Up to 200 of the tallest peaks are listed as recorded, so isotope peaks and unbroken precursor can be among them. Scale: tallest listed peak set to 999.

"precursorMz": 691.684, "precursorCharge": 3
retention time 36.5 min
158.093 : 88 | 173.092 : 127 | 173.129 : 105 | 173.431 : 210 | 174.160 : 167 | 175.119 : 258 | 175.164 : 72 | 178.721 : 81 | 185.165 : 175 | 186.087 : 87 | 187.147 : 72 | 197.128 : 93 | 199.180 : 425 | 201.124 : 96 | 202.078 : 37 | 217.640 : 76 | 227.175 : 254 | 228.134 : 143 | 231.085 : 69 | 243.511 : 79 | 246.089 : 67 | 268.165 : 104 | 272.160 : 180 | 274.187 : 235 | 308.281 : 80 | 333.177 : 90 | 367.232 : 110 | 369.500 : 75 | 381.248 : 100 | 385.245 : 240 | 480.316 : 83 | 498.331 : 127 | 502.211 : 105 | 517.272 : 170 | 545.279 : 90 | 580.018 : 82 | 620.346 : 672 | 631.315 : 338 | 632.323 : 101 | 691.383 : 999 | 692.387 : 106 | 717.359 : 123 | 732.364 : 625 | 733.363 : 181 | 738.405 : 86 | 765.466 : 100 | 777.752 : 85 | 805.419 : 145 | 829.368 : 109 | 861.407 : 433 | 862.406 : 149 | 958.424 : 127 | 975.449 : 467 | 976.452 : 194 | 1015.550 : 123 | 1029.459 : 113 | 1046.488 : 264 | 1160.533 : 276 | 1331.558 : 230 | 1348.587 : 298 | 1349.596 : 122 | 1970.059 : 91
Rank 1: ILTAVVQGMNANETNNEVR
Estimated confidence: 0.99
Formula: C85H145N27O31S
Theoretical neutral mass: 2072.0321 Da
Intensity explained: 58%
Cleavages seen: 12 of 18
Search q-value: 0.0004
Precursor neutral mass: 2072.030 Da
Order taken from the database: T3-V5, V6-Q7, G8-M9, N16-E17
Peak identities: 158.093 [y1-NH3] | 173.092 [internal-TA] | 175.119 [y1] | 186.087 [internal-QG] | 199.180 [a2] | 227.175 [b2] | 228.134 [internal-VQ] | 246.089 [internal-MN] | 272.160 [internal-TAV] | 274.187 [y2] | 381.248 [b4-H2O] | 385.245 [internal-LTAV] | 480.316 [b5-H2O] | 498.331 [b5] | 517.272 [y4] | 631.315 [y5] | 632.323 [y5 isotope] | 732.364 [y6] | 733.363 [y6 isotope] | 861.407 [y7] | 862.406 [y7 isotope] | 958.424 [y8-NH3] | 975.449 [y8] | 976.452 [y8 isotope] | 1029.459 [y9-NH3] | 1046.488 [y9] | 1160.533 [y10] | 1331.558 [y12-NH3] | 1348.587 [y12] | 1349.596 [y12 isotope]

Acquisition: Digestion protease: trypsin. The mass spectrometer used was Orbitrap Fusion, with HCD as the fragmentation method.